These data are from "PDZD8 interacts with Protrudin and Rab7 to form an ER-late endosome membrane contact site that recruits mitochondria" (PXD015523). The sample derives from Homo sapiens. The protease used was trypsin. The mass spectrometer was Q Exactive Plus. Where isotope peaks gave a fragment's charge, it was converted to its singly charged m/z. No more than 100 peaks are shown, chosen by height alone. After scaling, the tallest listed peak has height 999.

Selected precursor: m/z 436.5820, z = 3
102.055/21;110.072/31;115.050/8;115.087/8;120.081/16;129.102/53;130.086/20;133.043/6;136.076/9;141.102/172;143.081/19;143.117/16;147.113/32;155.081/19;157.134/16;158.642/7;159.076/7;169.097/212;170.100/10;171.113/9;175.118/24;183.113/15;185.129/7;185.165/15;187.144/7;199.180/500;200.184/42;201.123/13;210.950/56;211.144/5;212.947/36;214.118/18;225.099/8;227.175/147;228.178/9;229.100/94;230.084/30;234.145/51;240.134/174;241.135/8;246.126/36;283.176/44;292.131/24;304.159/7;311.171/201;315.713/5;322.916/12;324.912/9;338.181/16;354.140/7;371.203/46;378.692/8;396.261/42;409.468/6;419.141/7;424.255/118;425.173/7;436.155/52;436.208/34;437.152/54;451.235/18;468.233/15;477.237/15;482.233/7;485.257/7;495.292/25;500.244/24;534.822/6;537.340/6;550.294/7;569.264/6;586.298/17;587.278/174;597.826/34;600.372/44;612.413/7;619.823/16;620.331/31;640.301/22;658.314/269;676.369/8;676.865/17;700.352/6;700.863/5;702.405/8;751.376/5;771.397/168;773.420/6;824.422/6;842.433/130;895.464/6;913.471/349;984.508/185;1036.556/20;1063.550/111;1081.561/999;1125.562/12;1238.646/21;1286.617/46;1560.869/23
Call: ILPAAALASEHSK [0.99]
Mods: none; Calculated monoisotopic mass: 1306.7245 Da; Explained intensity: 80%; Protein: E3 ubiquitin-protein ligase RBBP6 (RBBP6, Q7Z6E9); Location: 436-448
Interpreted peaks:
102.055	E immonium
110.072	H immonium
115.087	int(AA-CO)
129.102	y1-H2O
130.086	y1-NH3
141.102	int(PA-CO)
143.081	int(AA)
147.113	y1
157.134	int(AL-CO)
159.076	int(AS)
169.097	int(PA)
170.100	int(PA) isotope
185.129	int(AL)
199.180	a2
200.184	a2 isotope
211.144	int(LP)
214.118	int(AAA)
225.099	int(HS)
227.175	b2
228.178	b2 isotope
234.145	y2
240.134	int(PAA)
241.135	int(PAA) isotope
311.171	int(PAAA)
354.140	int(SEH)
371.203	y3
424.255	int(PAAAL)
482.233	y4-H2O
495.292	int(PAAALA)
500.244	y4
537.340	b6
569.264	y5-H2O
587.278	y5
597.826	y12^2+
640.301	y6-H2O
658.314	y6
771.397	y7
824.422	y8-H2O
842.433	y8
895.464	y9-H2O
913.471	y9
984.508	y10
1063.550	y11-H2O
1081.561	y11